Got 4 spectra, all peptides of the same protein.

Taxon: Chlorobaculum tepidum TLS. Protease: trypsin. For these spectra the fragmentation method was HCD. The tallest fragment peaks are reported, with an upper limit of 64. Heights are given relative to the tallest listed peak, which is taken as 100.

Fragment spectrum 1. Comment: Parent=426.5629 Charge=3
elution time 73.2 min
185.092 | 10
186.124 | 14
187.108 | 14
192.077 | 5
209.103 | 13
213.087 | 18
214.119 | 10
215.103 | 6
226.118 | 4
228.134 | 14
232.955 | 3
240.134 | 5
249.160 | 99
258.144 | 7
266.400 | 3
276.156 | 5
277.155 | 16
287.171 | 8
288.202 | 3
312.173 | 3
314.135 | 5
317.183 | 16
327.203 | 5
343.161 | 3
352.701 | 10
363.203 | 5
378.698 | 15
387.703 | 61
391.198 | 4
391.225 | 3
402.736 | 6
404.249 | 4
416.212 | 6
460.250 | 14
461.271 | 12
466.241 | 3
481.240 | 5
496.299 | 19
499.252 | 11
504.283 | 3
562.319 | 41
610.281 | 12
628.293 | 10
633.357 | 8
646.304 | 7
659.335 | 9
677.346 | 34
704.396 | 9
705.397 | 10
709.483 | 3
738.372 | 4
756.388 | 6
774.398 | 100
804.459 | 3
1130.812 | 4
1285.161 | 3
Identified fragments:
int(PD-CO): 185.092
int(GK): 186.124
int(PD): 213.087
b3: 228.134
int(LY-CO): 249.160
y2-H2O: 258.144
y2: 276.156
int(LY): 277.155
int(TGK): 287.171
int(PDT): 314.135
a4: 363.203
y7-H2O^2: 378.698
y7^2: 387.703
b4: 391.198
y3: 404.249
int(TGKE): 416.212
y4: 461.271
int(PDTGK): 499.252
b5: 504.283
y5: 562.319
int(PDTGKE): 628.293
y6-H2O: 659.335
y6: 677.346
y7-H2O: 756.388
y7: 774.398
Best hit: GGLYIPDTGKEK (near certain)

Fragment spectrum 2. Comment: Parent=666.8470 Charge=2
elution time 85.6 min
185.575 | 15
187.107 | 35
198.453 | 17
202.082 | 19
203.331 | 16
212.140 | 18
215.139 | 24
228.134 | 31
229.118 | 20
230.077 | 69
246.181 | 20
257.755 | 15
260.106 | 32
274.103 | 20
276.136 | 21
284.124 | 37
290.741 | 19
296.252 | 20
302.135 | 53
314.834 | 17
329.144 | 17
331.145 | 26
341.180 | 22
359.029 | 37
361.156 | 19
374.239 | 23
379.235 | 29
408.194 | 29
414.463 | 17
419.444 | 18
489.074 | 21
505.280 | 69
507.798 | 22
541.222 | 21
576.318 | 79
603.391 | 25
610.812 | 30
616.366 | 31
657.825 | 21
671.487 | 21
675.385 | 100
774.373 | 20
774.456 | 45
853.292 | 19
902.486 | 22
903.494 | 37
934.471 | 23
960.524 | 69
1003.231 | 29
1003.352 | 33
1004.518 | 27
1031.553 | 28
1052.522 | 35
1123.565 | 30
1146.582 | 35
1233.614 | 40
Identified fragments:
b2: 187.107
int(QV): 228.134
int(Q(deam)V): 229.118
y2: 246.181
int(MQ): 260.106
int(SDA): 274.103
b3-H2O: 284.124
b3: 302.135
int(AMQ): 331.145
y3: 374.239
y4: 505.280
b6-H2O: 541.222
y5: 576.318
y6: 675.385
y7: 774.456
y8: 903.494
y9: 960.524
y10: 1031.553
y11: 1146.582
y12: 1233.614
Best hit: VSDAGQ(deam)VVAMQVK (near certain)

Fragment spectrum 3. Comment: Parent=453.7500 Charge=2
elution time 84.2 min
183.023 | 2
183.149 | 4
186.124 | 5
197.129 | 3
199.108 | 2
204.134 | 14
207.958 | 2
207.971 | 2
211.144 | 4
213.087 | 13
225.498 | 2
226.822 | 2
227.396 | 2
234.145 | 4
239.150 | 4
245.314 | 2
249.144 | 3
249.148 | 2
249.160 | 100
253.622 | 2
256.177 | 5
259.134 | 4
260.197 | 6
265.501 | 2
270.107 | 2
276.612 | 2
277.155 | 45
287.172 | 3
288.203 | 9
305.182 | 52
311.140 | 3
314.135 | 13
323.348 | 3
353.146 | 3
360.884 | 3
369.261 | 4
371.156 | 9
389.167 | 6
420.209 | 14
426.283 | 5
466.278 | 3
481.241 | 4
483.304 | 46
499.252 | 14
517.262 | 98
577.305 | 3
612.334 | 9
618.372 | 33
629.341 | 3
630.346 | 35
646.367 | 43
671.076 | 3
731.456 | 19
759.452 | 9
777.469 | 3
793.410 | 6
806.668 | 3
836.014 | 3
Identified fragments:
int(IP-CO): 183.149
y2-H2O: 186.124
y2: 204.134
int(IP): 211.144
int(PD): 213.087
a2: 249.160
y5^2: 259.134
b2: 277.155
y3-H2O: 287.172
y3: 305.182
int(PDT): 314.135
int(PDTG): 371.156
y4: 420.209
y5-H2O: 499.252
y5: 517.262
y6-H2O: 612.334
y6: 630.346
y7: 793.410
Best hit: LYIPDTGK (near certain)

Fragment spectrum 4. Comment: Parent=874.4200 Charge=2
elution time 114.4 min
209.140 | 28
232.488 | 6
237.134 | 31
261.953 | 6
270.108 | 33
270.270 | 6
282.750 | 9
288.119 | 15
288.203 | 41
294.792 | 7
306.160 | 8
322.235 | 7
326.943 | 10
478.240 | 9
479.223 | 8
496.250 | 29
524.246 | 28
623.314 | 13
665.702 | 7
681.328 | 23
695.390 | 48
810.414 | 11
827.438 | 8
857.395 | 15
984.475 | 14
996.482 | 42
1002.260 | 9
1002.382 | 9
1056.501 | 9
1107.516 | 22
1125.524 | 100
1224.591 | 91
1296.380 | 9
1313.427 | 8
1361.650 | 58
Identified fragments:
int(VH-CO): 209.140
int(VH): 237.134
b3-H2O: 270.108
b3: 288.119
y2: 306.160
a5: 496.250
b5: 524.246
b6: 623.314
y11^2: 681.328
y5: 695.390
y6: 810.414
y8: 996.482
y9-H2O: 1107.516
y9: 1125.524
y10: 1224.591
y11: 1361.650
Best hit: GTEVHVEGEDYLIMR (near certain)

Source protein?
Co-chaperonin GroES (groES, Q8KF03).

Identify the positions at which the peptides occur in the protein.
GGLYIPDTGKEK (23-34), LYIPDTGK (25-32), VSDAGQVVAMQVK (48-60), GTEVHVEGEDYLIMR (72-86).

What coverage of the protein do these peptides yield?
40 of 95 residues, which is 42%.